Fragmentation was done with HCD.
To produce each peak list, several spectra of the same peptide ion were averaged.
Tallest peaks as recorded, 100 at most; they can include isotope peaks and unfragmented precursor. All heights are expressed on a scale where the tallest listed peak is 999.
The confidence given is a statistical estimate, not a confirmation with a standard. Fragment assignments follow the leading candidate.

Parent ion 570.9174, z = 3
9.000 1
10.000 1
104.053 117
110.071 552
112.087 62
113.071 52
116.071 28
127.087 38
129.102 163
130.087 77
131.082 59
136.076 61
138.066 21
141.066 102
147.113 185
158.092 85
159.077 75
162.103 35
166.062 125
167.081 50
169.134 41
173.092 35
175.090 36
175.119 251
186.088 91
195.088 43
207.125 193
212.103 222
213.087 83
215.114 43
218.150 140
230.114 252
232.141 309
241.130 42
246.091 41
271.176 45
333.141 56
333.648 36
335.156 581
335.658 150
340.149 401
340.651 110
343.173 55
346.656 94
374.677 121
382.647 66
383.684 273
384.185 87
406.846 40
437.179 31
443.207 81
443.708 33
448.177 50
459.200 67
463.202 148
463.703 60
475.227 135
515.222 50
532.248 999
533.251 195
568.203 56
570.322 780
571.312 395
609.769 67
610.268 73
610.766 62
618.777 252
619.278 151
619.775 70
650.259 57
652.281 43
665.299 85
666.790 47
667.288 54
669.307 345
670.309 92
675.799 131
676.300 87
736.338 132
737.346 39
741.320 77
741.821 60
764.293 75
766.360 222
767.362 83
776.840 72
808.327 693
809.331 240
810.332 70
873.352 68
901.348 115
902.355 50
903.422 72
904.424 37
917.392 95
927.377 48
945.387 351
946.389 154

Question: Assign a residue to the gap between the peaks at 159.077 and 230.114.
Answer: Between the peaks lies a gap of 71.037, matching alanine (A), for which the residue mass is 71.037.

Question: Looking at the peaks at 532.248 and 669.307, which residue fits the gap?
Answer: The residue matching the gap of 137.059 is histidine (H), residue mass 137.059.

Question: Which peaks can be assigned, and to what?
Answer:
104.05 → Imm-M
110.07 → Imm-H
112.09 → Imm-R-NH3
131.08 → a2
141.07 → b2-H2O
158.09 → y1-NH3
159.08 → b2
173.09 → internal TA
175.12 → y1
195.09 → internal HG
212.10 → b3-H2O
215.11 → y2-NH3
230.11 → b3
232.14 → y2
246.09 → internal MN
335.16 → y7²⁺
335.66 → y7²⁺ iso1
343.17 → y3-H2O
374.68 → y8-H2O²⁺
383.68 → y8²⁺
384.19 → y8²⁺ iso1
443.21 → y9-H2O²⁺
443.71 → y9-H2O²⁺ iso1
448.18 → internal NPVD(na)
475.23 → y5
515.22 → y6-NH3
532.25 → y6
533.25 → y6 iso1
652.28 → y7-NH3
669.31 → y7
670.31 → y7 iso1
741.32 → y14²⁺
741.82 → y14²⁺ iso1
766.36 → y8
767.36 → y8 iso1
776.84 → y15²⁺
808.33 → b8
809.33 → b8 iso1
810.33 → b8 iso2
903.42 → y9
904.42 → y9 iso1
917.39 → a9
927.38 → b9-H2O
945.39 → b9
946.39 → b9 iso1

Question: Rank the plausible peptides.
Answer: GTAMNPVDHPHGGGEGR, carrying a sodium ion in place of a proton (+21.982 Da) at an undetermined site, 0.99

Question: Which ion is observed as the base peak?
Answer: m/z 532.248, ion y6, the last 6 residues (GGGEGR), charge 1+.

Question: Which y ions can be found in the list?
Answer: y1, y2, y5, y6, y7, y8, y9, y14 and y15.

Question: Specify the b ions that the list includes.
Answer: b2, b3, b8 and b9.

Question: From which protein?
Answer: Large ribosomal subunit protein uL2 (rplB, P60422), residues 222 to 238.